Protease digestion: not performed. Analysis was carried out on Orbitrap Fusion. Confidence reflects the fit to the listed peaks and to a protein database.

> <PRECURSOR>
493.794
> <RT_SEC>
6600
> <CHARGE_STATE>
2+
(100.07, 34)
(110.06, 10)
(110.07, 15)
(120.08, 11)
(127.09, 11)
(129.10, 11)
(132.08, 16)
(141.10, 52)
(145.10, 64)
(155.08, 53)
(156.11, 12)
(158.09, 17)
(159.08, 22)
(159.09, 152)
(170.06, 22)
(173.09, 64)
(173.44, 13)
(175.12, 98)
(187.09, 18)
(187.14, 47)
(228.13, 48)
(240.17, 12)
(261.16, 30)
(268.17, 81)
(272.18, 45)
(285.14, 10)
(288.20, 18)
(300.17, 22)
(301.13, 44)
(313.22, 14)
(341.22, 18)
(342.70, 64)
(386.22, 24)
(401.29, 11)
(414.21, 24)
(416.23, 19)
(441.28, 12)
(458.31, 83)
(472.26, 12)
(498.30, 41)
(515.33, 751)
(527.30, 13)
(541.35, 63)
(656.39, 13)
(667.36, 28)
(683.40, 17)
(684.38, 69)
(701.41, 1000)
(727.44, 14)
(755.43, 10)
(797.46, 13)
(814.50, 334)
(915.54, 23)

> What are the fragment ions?
145.10,a2
155.08,b2-H2O
158.09,y1-NH3
159.09,immonium W
173.09,b2
175.12,y1
228.13,GGL internal
268.17,b3-H2O
272.18,LW-CO internal
288.20,y2
300.17,LW internal
301.13,WGG internal
341.22,GGLL internal
342.70,y6-NH3++
401.29,y3
414.21,LWGG internal
441.28,y4-NH3
458.31,y4
472.26,b4
498.30,y5-NH3
515.33,y5
684.38,y6-NH3
701.41,y6
797.46,y7-NH3
814.50,y7
915.54,y8

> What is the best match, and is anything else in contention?
ATLWGGLLR (very high)